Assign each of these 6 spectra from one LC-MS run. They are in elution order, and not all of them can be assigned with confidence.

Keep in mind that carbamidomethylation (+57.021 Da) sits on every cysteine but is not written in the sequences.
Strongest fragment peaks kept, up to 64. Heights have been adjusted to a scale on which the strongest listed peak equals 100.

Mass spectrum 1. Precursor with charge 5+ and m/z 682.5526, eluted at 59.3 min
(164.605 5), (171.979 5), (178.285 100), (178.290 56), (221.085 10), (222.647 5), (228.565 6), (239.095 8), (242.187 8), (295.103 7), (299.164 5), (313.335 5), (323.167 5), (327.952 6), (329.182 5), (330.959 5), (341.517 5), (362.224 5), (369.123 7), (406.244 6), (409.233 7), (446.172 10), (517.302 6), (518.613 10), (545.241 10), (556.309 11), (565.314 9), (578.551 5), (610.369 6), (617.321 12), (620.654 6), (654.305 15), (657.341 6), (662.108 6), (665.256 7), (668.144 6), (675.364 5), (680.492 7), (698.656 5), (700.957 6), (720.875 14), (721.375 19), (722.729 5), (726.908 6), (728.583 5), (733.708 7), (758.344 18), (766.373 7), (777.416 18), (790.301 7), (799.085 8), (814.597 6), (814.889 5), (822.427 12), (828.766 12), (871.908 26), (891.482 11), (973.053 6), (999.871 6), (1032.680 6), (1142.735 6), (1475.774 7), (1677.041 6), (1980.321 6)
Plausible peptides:
1) KSLIAGHMTEIMQLLNLDLADDSLM[Oxidation]ETPHR (confidence 60%)
Fragment matches: [(409.23, "y3"), (758.34, "y13++"), (814.89, "y14++"), (871.91, "y15++"), (720.88, "b13++"), (777.42, "b14++"), (518.61, "b14+++"), (556.31, "b15+++"), (721.38, "b13++ isotope")]

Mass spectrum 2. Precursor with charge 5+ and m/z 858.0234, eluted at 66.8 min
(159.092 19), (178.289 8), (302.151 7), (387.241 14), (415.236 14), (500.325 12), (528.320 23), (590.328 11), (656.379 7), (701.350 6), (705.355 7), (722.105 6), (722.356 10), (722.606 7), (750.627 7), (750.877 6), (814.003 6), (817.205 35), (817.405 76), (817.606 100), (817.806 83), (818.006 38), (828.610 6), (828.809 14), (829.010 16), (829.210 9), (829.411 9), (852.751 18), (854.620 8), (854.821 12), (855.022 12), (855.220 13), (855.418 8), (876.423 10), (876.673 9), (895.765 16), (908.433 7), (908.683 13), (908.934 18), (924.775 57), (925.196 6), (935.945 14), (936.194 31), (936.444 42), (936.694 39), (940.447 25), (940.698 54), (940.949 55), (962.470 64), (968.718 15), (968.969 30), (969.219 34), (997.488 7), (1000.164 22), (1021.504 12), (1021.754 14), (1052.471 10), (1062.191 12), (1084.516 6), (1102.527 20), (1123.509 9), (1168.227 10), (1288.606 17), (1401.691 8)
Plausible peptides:
1) FGPLIQEMDAWLLSEGTHLRPYETLGAHADTMDGVTGTR (confidence 90%)
Fragment matches: [(590.33, "y6"), (705.36, "y7"), (1052.47, "y10"), (1123.51, "y11"), (852.75, "y24+++"), (895.77, "y25+++"), (924.78, "y26+++"), (962.47, "y27+++"), (1000.16, "y28+++"), (1062.19, "y29+++"), (817.21, "y37^5"), (828.61, "y38^5"), (302.15, "b3"), (415.24, "b4"), (528.32, "b5"), (656.38, "b6"), (1102.53, "b10"), (1288.61, "b11"), (1401.69, "b12"), (1084.52, "b10-H2O"), (387.24, "a4"), (500.33, "a5"), (854.62, "prec-NH3^5"), (159.09, "immonium W"), (817.41, "y37^5 isotope"), (817.61, "y37^5 2nd isotope"), (817.81, "y37^5 3rd isotope"), (828.81, "y38^5 isotope"), (829.01, "y38^5 2nd isotope"), (829.21, "y38^5 3rd isotope"), (854.82, "prec-NH3^5 isotope"), (855.02, "prec-NH3^5 2nd isotope"), (855.22, "prec-NH3^5 3rd isotope")]

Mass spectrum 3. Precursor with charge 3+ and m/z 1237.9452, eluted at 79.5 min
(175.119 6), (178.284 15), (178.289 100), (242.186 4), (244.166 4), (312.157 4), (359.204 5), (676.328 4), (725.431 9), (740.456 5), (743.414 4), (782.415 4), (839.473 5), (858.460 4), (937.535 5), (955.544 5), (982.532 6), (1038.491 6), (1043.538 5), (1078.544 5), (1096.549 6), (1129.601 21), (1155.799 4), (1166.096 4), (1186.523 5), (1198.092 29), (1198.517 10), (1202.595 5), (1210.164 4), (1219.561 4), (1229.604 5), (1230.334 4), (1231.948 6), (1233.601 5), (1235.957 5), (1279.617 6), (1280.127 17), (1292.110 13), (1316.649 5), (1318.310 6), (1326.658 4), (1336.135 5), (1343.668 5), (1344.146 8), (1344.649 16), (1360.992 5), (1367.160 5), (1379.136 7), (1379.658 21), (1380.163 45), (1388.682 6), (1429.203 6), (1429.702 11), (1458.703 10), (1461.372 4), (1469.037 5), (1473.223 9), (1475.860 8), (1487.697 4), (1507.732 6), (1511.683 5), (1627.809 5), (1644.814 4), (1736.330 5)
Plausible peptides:
1) ITEVILATNPTVEGEATANYIAELCAQYDVEASR (confidence 60%)
Fragment matches: [(175.12, "y1"), (676.33, "y6"), (1038.49, "y9"), (1198.52, "y10"), (1511.68, "y13"), (1379.14, "y25++"), (740.46, "b7"), (955.54, "b9"), (937.54, "b9-H2O"), (1231.95, "prec-H2O+++")]

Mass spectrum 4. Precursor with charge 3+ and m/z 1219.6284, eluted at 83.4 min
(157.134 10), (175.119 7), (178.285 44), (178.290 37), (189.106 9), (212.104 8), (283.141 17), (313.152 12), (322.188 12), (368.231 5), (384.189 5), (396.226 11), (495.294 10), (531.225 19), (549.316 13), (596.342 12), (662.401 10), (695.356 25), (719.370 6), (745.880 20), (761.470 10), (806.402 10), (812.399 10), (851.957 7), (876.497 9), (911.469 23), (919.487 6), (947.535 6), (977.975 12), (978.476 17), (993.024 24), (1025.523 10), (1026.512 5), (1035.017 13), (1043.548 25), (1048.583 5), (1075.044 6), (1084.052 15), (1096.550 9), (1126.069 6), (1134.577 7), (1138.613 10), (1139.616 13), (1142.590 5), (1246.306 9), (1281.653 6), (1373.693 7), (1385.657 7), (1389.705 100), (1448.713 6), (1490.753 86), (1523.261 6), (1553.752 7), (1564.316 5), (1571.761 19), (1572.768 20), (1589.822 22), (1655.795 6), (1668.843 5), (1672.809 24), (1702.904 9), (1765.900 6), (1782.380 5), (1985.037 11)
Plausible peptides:
1) AM[Oxidation]PNTPALVNAGMTSVTPNALVTPEDTADVLNIFR (confidence 90%)
Fragment matches: [(175.12, "y1"), (322.19, "y2"), (549.32, "y4"), (662.40, "y5"), (761.47, "y6"), (876.50, "y7"), (947.54, "y8"), (1048.58, "y9"), (1389.71, "y12"), (695.36, "y12++"), (1490.75, "y13"), (745.88, "y13++"), (1589.82, "y14"), (1702.90, "y15"), (851.96, "y15++"), (1985.04, "y18"), (993.02, "y18++"), (1043.55, "y19++"), (1373.69, "y26++"), (531.23, "b5"), (812.40, "b8"), (911.47, "b9"), (1096.55, "b11"), (1385.66, "b14"), (1571.76, "b16"), (1672.81, "b17"), (1553.75, "b16-H2O"), (1655.80, "b17-NH3"), (212.10, "int(PN)"), (283.14, "int(PNA)"), (313.15, "int(PNT)"), (384.19, "int(NTPA)"), (396.23, "int(PNAL)"), (495.29, "int(PALVN)"), (596.34, "int(PNALVT)"), (1572.77, "b16 isotope")]

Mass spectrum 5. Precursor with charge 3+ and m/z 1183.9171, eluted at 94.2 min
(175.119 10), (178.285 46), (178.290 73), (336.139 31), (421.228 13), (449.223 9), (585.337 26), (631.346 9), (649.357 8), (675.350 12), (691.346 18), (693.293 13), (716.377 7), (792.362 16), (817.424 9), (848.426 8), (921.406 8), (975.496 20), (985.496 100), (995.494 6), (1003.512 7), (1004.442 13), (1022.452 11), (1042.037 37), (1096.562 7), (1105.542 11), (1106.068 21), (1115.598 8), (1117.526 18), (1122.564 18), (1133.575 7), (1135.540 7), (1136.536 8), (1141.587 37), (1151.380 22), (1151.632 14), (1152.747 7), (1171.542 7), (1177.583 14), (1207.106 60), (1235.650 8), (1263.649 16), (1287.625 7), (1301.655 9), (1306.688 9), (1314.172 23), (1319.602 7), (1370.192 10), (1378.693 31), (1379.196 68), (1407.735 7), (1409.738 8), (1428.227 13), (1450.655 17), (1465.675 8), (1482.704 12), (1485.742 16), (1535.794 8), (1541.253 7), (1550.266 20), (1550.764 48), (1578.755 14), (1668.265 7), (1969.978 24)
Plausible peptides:
1) MGFIEDVETIM[Oxidation]AQIPEGHQTALFSATMPEAIR (confidence 85%)
2) MGFIEDVETIMAQIPEGH[Oxidation]QTALFSATMPEAIR (confidence 10%)
3) MGFIEDVETIMAQIP[Oxidation]EGHQTALFSATMPEAIR (confidence 5%)
Fragment matches for the leading candidate: [(175.12, "y1"), (585.34, "y5"), (716.38, "y6"), (817.42, "y7"), (975.50, "y9"), (1122.56, "y10"), (1235.65, "y11"), (1306.69, "y12"), (1407.74, "y13"), (1535.79, "y14"), (336.14, "b3"), (449.22, "b4"), (693.29, "b6"), (792.36, "b7"), (921.41, "b8"), (1022.45, "b9"), (1135.54, "b10"), (1105.54, "y10-NH3"), (1004.44, "b9-H2O"), (1117.53, "b10-H2O"), (421.23, "a4"), (1136.54, "b10 isotope")]

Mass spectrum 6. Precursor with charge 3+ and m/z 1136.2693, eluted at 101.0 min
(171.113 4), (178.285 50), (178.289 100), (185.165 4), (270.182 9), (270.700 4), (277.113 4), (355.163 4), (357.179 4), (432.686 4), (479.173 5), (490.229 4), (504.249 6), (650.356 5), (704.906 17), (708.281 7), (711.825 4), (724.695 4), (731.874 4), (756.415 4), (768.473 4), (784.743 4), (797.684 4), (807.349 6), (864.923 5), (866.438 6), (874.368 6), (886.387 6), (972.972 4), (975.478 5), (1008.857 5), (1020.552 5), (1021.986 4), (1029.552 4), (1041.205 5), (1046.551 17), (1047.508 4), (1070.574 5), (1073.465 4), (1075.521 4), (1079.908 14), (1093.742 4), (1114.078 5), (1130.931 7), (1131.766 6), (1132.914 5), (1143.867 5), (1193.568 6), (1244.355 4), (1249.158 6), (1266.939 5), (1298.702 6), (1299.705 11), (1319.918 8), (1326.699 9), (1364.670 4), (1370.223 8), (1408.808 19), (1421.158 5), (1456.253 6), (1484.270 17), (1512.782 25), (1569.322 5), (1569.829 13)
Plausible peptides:
1) VAVIGGGNSGVEAAIDLAGIVEHVTLLEFAPEMK (confidence 60%)
Fragment matches: [(504.25, "y4"), (1326.70, "y25++"), (1370.22, "y26++"), (1484.27, "y29++"), (1512.78, "y30++"), (1569.32, "y31++"), (1046.55, "y31+++"), (171.11, "b2"), (270.18, "b3"), (650.36, "b8-H2O"), (1569.83, "y31++ isotope")]

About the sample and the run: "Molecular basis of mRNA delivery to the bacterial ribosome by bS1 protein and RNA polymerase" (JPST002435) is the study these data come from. The sample material stems from Escherichia coli. Recorded for this sample: fraction: peptide SEC fraction 5. Cleaved with trypsin. Run on Orbitrap Fusion Lumos, fragmented with HCD.